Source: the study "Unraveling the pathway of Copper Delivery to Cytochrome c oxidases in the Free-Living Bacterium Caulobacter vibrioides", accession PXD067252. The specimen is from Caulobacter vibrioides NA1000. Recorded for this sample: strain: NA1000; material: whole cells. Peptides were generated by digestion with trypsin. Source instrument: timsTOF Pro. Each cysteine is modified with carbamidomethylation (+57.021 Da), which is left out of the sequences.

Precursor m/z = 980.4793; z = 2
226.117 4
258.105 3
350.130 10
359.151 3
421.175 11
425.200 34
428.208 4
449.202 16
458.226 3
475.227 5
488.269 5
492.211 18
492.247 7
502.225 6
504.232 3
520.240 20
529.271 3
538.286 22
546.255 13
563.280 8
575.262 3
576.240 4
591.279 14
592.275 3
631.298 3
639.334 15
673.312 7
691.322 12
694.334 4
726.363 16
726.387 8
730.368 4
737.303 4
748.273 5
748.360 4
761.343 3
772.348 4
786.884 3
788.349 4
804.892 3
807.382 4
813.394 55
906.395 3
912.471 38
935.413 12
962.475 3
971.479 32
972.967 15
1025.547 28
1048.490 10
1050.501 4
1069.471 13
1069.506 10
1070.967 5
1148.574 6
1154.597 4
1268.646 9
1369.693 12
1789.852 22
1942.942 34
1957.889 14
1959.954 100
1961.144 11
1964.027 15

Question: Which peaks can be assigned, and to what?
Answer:
- 425.200: y3+
- 538.286: y4+
- 639.334: y5+
- 726.363: y6+
- 813.394: y7+
- 912.471: y8+
- 1025.547: y9+
- 1154.597: y10+
- 1268.646: y11+
- 1369.693: y12+
- 1789.852: y16+
- 449.202: b4+
- 520.240: b5+
- 591.279: b6+
- 935.413: b9+
- 1048.490: b10+
- 804.892: y15-H2O++
- 502.225: b5-H2O+
- 788.349: b8-H2O+
- 492.247: a5+
- 563.280: a6+
- 971.479: p-H2O++
- 1959.954: p+
- 421.175: internal AYDA
- 458.226: internal TNEL

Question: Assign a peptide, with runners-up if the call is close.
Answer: VAYDAATNELVSSTIDYK [very strong]

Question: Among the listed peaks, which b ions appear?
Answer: b4, b5, b6, b9 and b10.

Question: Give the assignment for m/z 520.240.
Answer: Identity of m/z 520.240: b5+ - the first 5 residues (VAYDA), charge 1+.

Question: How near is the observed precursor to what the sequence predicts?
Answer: Since the calculated m/z is 980.4809, the error works out to -1.7 ppm.